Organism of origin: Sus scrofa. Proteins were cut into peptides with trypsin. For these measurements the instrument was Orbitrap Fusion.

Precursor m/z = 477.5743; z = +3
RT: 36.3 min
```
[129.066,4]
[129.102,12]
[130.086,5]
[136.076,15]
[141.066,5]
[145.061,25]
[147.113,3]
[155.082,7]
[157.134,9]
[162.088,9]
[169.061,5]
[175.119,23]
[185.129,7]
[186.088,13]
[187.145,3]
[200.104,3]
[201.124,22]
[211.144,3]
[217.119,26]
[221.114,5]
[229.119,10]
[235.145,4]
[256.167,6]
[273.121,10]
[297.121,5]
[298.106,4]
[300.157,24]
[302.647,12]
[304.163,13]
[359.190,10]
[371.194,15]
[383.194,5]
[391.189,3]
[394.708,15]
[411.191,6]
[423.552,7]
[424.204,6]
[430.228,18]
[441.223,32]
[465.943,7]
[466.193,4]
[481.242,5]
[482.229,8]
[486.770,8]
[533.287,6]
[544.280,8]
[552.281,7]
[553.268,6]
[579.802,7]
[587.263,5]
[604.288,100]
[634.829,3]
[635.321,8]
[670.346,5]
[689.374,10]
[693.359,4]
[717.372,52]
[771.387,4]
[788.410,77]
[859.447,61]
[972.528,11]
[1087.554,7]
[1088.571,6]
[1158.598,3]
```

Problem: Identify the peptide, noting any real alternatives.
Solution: {"SGQADLAAIYHER": "high, 99%"}

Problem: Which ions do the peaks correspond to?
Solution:
136.076  Imm-Y
145.061  b_2
157.134  int LA-CO
175.119  y_1
185.129  int LA
186.088  int GQ
200.104  int QA
201.124  int DL-CO
221.114  y_3²⁺
229.119  int DL
256.167  int LAA
273.121  b_3
300.157  int ADL
302.647  y_4²⁺
304.163  y_2
359.190  y_5²⁺
371.194  int ADLA
394.708  y_6²⁺
430.228  y_7²⁺
441.223  y_3
486.770  y_8²⁺
544.280  y_9²⁺
579.802  y_10²⁺
587.263  y_4-NH3
604.288  y_4
634.829  y_11-H2O²⁺
635.321  y_11-NH3²⁺
717.372  y_5
771.387  y_6-NH3
788.410  y_6
859.447  y_7
972.528  y_8
1087.554  y_9
1158.598  y_10

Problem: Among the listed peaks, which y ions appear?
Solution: y1, y2, y3, y4, y5, y6, y7, y8, y9 and y10.